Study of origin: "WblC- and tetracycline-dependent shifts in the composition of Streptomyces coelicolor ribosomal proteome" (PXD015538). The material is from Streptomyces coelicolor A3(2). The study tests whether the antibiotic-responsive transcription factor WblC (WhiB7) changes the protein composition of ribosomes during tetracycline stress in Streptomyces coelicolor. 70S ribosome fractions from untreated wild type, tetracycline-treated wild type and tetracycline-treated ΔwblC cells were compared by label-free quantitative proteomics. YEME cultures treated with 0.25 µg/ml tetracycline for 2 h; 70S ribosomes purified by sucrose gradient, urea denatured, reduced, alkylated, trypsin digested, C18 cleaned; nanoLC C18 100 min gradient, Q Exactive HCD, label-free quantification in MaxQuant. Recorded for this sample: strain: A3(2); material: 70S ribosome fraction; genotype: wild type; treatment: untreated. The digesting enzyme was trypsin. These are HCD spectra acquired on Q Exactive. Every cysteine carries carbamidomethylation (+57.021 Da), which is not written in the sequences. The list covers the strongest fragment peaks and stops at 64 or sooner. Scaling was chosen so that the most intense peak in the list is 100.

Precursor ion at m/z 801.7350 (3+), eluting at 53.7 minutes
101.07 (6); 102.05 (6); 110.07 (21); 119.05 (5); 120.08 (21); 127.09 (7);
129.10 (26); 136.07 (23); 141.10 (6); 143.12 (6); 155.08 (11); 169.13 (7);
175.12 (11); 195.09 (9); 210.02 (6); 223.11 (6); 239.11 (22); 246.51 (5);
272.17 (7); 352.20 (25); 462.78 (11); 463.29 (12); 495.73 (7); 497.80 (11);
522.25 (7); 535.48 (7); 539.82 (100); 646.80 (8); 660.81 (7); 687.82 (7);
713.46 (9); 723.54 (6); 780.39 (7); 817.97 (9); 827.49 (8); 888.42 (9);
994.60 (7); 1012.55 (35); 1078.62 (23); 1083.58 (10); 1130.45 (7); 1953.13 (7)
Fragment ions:
y1: 175.12
y2: 272.17
y10: 1012.55
y11: 1083.58
b7(2+): 495.73
b10(2+): 660.81
b8-18(2+): 522.25
b11-17(2+): 687.82
a1: 101.07
imm. E: 102.05
imm. Y: 136.07
Sequences that fit:
1. QRRQEYEAMQAPSVGGVMLPR (0.90)
Modifications: none
Error: -4.8 ppm
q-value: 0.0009
Protein match: Translation initiation factor IF-2 (infB, Q8CJQ8)
Precursor neutral mass: 2402.183 Da
Residues whose order the peaks leave open: Q1-E7, A8-Q10, P12-L19